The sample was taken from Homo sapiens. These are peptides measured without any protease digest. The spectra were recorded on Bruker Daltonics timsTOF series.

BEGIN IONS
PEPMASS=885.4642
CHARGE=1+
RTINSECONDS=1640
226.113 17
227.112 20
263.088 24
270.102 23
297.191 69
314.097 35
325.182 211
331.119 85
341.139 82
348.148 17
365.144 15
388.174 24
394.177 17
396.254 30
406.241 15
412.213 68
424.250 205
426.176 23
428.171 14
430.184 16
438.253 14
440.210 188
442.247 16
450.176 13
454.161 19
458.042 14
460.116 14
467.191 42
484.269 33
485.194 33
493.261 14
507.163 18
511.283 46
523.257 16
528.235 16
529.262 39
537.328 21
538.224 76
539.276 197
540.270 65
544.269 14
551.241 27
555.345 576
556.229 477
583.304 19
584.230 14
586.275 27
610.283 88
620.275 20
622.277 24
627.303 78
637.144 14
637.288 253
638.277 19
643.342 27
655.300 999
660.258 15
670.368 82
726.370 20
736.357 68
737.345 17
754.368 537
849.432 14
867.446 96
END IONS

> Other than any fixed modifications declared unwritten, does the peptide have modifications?
No, none.

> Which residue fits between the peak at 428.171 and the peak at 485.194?
A gap of 57.023 fits glycine (G), residue mass 57.021.

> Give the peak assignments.
int PGA	226.113
int DPG	270.102
int PGAV	325.182
b(3)	331.119
int QDP	341.139
int PGAVV	424.250
b(4)	428.171
b(5)-H2O	467.191
b(5)	485.194
a(6)	528.235
b(6)-H2O	538.224
y(6)	555.345
b(6)	556.229
a(7)	627.303
b(7)-H2O	637.288
b(7)-NH3	638.277
b(7)	655.300
y(7)	670.368
a(8)	726.370
b(8)-H2O	736.357
b(8)-NH3	737.345
b(8)	754.368
precursor-H2O	867.446

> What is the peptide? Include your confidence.
SQDPGAVVL (high)

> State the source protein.
Phospholipid-transporting ATPase IA (ATP8A1, Q9Y2Q0), residues 1091 to 1099.

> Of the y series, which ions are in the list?
y6 and y7.

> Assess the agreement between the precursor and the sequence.
By calculation the m/z is 885.4676, which means an error of -3.9 ppm.

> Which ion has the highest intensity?
Peak m/z 655.300 -> b(7): the first 7 residues (SQDPGAV), charge 1+.